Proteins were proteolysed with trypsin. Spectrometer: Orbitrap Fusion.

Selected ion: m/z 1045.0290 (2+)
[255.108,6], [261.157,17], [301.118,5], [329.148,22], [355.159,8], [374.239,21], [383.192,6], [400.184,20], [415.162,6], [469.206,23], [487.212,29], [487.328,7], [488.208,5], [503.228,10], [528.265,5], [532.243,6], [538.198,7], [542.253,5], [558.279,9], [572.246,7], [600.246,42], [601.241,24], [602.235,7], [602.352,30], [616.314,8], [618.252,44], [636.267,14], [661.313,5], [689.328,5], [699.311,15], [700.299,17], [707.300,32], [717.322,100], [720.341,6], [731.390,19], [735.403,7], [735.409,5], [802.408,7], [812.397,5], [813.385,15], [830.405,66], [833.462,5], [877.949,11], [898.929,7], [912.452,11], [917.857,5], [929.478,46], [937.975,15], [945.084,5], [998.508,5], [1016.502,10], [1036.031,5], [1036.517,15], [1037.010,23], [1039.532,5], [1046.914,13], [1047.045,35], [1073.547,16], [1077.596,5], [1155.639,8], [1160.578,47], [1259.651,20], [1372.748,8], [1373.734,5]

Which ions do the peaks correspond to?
[(261.157, "y2"), (329.148, "b3"), (374.239, "y3"), (400.184, "b4"), (469.206, "b5-H2O"), (487.212, "b5"), (487.328, "y4"), (528.265, "y9-H2O++"), (600.246, "b6-H2O"), (601.241, "b6-NH3"), (602.352, "y5"), (618.252, "b6"), (689.328, "a7"), (699.311, "b7-H2O"), (700.299, "b7-NH3"), (717.322, "b7"), (731.390, "y6"), (802.408, "a8"), (812.397, "b8-H2O"), (813.385, "b8-NH3"), (830.405, "b8"), (912.452, "b9-NH3"), (929.478, "b9"), (937.975, "y17++"), (998.508, "b10-H2O"), (1016.502, "b10"), (1036.031, "p-H2O++"), (1036.517, "p-NH3++"), (1037.010, "p-NH3++ isotope"), (1073.547, "y9"), (1160.578, "y10"), (1259.651, "y11"), (1372.748, "y12")]

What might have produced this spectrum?
DVNASMVLVSDNIEDLLNK
Reliability: 0.99

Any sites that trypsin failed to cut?
No.

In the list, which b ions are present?
b3, b4, b5, b6, b7, b8, b9 and b10.